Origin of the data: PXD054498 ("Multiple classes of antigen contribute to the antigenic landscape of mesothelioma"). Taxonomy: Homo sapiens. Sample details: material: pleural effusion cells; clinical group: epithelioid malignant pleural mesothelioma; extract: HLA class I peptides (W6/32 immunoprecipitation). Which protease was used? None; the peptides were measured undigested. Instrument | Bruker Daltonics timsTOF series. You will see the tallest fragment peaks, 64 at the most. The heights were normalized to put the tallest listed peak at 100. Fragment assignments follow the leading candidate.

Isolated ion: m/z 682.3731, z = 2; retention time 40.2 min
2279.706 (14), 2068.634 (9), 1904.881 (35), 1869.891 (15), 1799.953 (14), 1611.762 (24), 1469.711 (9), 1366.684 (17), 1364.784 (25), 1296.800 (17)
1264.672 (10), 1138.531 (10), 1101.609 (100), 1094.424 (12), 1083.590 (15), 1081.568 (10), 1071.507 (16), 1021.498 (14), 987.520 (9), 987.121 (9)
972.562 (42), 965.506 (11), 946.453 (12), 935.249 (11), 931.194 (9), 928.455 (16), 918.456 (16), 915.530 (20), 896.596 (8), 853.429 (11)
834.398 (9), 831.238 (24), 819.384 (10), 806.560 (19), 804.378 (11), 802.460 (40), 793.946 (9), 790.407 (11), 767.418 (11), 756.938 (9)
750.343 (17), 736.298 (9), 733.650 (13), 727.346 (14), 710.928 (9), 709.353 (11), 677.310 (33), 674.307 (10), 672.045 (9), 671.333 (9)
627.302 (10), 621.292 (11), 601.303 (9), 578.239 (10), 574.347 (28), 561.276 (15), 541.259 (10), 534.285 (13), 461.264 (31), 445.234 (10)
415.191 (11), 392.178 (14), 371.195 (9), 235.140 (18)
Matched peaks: 235.140 a2; 392.178 b3; 461.264 y4; 574.347 y5; 677.310 b6; 790.407 b7; 802.460 y7; 915.530 y8; 972.562 y9; 1083.590 y10-H2O; 1101.609 y10; 1264.672 y11
Leading candidate: VYEGLDIITNKV (prob. 0.99)
Modifications: none
Elemental formula: C62H102N14O20
Calculated mass: 1362.7395 Da
Mass error: -5.7 ppm
Explained intensity: 35%
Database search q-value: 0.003
Protein: tRNA dimethylallyltransferase (TRIT1, Q9H3H1)
Protein's organism: Homo sapiens
Order not fixed by the main ion series: T9-V12